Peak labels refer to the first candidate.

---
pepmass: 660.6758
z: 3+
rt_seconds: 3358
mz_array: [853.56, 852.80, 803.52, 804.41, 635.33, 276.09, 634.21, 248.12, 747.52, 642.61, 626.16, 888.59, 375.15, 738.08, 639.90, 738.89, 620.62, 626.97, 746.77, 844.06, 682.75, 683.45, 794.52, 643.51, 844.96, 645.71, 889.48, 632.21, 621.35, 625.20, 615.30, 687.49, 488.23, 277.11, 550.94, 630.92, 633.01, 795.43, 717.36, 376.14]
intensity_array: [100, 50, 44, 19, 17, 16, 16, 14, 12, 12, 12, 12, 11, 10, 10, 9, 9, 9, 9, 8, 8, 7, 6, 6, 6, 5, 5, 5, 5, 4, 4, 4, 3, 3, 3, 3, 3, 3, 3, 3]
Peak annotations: 550.94 (y10^2+), 632.21 (y11^2+), 682.75 (y12^2+), 888.59 (y16^2+), 717.36 (b6), 248.12 (a2), 276.09 (y2 or b2), 375.15 (y3 or b3), 738.08 (b13-18^2+ or y13-18^2+), 746.77 (b13^2+ or y13^2+), 803.52 (y14^2+ or b14^2+), 844.06 (b15-18^2+ or y15-18^2+), 852.80 (b15^2+ or y15^2+)
Match: [+57.0215]-FAVLQTYGDTTHTLVEK
Certainty: 0.80
Close rivals: other (confidence 0.20)
Neutral mass: 1979.006 Da

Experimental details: Recorded for this sample: material: liver. Proteins were digested with trypsin. The peptide ions were fragmented by CID. Expect fragment mass errors of up to 0.5 m/z.